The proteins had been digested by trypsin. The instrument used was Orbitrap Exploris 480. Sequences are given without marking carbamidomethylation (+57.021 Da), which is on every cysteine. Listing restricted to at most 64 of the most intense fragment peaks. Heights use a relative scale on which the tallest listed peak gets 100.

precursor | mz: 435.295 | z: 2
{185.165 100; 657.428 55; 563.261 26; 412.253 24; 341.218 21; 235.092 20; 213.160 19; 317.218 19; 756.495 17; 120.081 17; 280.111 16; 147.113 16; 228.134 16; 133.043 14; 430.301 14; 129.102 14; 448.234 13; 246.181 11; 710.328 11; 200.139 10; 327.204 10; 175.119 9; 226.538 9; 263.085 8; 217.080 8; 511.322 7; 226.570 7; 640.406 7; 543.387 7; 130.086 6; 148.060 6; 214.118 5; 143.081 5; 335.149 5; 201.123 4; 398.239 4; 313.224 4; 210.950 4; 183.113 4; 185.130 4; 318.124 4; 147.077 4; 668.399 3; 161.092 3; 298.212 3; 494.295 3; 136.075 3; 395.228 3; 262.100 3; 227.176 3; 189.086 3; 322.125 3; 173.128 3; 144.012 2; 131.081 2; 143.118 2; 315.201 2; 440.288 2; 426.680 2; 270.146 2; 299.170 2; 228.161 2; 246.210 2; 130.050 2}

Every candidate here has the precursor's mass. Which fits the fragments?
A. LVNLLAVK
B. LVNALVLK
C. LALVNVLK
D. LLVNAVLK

Result: A, LVNLLAVK. How many b and y ions match? 10 for A, 8 for B, 5 for C and 6 for D.

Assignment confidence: confident, 99%
Fragment assignments: 185.165 (a2), 657.428 (y6), 412.253 (internal-NLLA), 341.218 (internal-NLL), 213.160 (b2), 317.218 (y3), 756.495 (y7), 147.113 (y1), 228.134 (internal-NL), 430.301 (y4), 129.102 (y1-H2O), 246.181 (y2), 200.139 (internal-NL-CO), 327.204 (b3), 640.406 (y6-NH3), 543.387 (y5), 130.086 (y1-NH3), 214.118 (internal-VN), 185.130 (internal-LA), 298.212 (internal-LLA), 227.176 (internal-LL), 440.288 (b4)